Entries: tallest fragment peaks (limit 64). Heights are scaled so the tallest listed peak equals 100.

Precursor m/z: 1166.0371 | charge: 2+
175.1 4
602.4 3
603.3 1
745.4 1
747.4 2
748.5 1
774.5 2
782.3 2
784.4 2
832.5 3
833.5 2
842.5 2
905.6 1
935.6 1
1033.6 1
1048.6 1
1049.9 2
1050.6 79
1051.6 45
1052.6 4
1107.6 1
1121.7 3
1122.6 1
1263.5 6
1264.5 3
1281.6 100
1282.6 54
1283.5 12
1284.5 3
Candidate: MENGAVYSPTTEEDPGPARGPR (60%)
Explained peaks: 175.1 -> y1, 1281.6 -> y12, 602.4 -> b6, 1050.6 -> b10, 747.4 -> b7-H2O, 603.3 -> b6 iso1, 1282.6 -> y12 iso1

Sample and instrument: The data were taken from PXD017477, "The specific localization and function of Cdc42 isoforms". The biological source of the sample is Homo sapiens. Recorded for this sample: strain: HEK; material: cell lysate; extract: GFP-Trap immunoprecipitation, on-bead trypsin/LysC digest; time: 2 days after transfection. Enzymatic digestion was performed using trypsin. Instrument and fragmentation method: Orbitrap Fusion, HCD. Low-resolution MS/MS; allow 0.5 m/z on fragment masses.